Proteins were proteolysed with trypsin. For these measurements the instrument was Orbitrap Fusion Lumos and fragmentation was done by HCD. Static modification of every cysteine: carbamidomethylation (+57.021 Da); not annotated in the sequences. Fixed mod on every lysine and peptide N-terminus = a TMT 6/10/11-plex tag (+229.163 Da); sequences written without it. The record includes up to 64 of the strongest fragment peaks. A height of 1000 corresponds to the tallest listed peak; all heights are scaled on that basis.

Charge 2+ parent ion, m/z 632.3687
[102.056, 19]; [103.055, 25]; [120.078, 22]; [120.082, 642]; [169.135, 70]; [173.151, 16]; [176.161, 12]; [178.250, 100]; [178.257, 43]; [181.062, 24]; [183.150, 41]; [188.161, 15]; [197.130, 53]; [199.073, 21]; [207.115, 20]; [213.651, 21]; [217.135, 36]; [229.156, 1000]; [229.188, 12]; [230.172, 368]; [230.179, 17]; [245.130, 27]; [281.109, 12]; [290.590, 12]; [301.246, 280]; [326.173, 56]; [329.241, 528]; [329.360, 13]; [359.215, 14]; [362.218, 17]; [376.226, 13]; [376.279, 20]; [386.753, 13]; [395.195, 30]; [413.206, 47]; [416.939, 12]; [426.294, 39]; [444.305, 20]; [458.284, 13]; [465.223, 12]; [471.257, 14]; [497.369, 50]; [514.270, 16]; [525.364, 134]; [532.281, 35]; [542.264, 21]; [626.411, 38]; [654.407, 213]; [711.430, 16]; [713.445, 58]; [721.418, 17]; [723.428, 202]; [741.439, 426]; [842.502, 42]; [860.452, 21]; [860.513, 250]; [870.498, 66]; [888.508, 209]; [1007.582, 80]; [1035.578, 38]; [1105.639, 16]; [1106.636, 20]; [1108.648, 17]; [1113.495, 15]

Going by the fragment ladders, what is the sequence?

The precursor at m/z 632.3687 with charge 2+ has a neutral mass of 1262.723 Da.

The b ladder begins at 1.007 (a proton) and is read from the N-terminus:
b1 329.241: +328.234 = V with the terminal +229.16
b2 426.294: +97.053 = P
b3 525.364: +99.070 = V
b4 654.407: +129.043 = E
b5 741.439: +87.032 = S
b6 888.508: +147.069 = F
b7 1035.578: +147.070 = F
How far from the last b ion to MH+ minus water? 210.14 = a gap (could be L/I + P, in either order)

These steps get as far as VPVESFF{210.14}, leaving the gaps open.

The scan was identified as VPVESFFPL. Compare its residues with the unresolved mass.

Gap 210.14 -> PL (210.137)
The whole peptide comes to 1262.711 Da, against 1262.723 measured.

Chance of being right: 99%
Explained peaks: {"E immonium": 102.056, "F immonium": 120.082, "PV-CO internal": 169.135, "PV internal": 197.130, "FP-CO internal": 217.135, "y2": 229.156, "intact tag": 230.172, "FP internal": 245.130, "a1": 301.246, "PVE internal": 326.173, "b1": 329.241, "y3": 376.226, "PVES internal": 413.206, "b2": 426.294, "a3": 497.369, "b3": 525.364, "a4": 626.411, "b4": 654.407, "a5": 713.445, "b5-H2O": 723.428, "b5": 741.439, "a6": 860.513, "b6-H2O": 870.498, "b6": 888.508, "a7": 1007.582, "b7": 1035.578}